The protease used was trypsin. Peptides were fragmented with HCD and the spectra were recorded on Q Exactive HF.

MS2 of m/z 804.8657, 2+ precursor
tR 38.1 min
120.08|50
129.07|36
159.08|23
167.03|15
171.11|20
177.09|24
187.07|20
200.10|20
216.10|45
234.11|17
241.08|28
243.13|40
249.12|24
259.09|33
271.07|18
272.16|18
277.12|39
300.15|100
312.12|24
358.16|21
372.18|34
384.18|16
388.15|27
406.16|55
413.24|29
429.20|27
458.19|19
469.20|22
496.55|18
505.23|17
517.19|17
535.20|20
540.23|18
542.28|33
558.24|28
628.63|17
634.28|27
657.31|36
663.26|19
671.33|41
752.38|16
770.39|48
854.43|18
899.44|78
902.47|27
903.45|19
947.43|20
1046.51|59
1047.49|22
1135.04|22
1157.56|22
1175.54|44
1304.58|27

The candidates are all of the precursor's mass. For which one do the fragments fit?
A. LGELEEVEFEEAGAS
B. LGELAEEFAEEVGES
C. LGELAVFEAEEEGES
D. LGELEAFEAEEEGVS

A
Matched b and y fragment ions: 12 for A, 3 for B, 3 for C and 4 for D.

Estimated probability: 99%
Assignments:
imm(F) 120.08
int AG 129.07
y2-H2O 159.08
b2 171.11
y2 177.09
int GE 187.07
int AGA 200.10
y3-H2O 216.10
y3 234.11
int EE-H2O 241.08
int EL 243.13
int EF-CO 249.12
int EE 259.09
a3 272.16
int EF 277.12
b3 300.15
int EEV 358.16
int ELE 372.18
int EFE-H2O 388.15
int EFE 406.16
b4 413.24
int EVEF 505.23
int EFEE 535.20
b5 542.28
b6 671.33
b7-H2O 752.38
b7 770.39
b8 899.44
b9 1046.51
b10-H2O 1157.56
b10 1175.54
b11 1304.58